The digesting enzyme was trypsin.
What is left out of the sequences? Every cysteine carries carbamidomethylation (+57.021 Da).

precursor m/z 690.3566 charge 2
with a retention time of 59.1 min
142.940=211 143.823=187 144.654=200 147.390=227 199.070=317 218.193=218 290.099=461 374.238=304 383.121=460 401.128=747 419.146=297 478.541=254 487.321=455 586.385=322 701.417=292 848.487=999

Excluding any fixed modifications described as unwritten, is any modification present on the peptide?
Modified: yes (acetylation on the N-terminus).

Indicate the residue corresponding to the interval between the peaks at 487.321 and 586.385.
Gap: 99.064 | Match: valine (V) | Residue mass: 99.068

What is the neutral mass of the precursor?
M = (m/z − 1.00728) × 2 = 1378.699 Da.

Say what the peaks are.
374.238 is y3 | 487.321 is y4 | 586.385 is y5 | 701.417 is y6 | 848.487 is y7 | 419.146 is b4 | 199.070 is b2-H2O | 401.128 is b4-H2O | 290.099 is SSD internal

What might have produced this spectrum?
(+42.01)-SSSDIFDVLNIK
ID confidence: 0.99

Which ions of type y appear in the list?
y3, y4, y5, y6 and y7.

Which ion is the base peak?
That peak, m/z 848.487, is y7: the last 7 residues (FDVLNIK), charge 1+.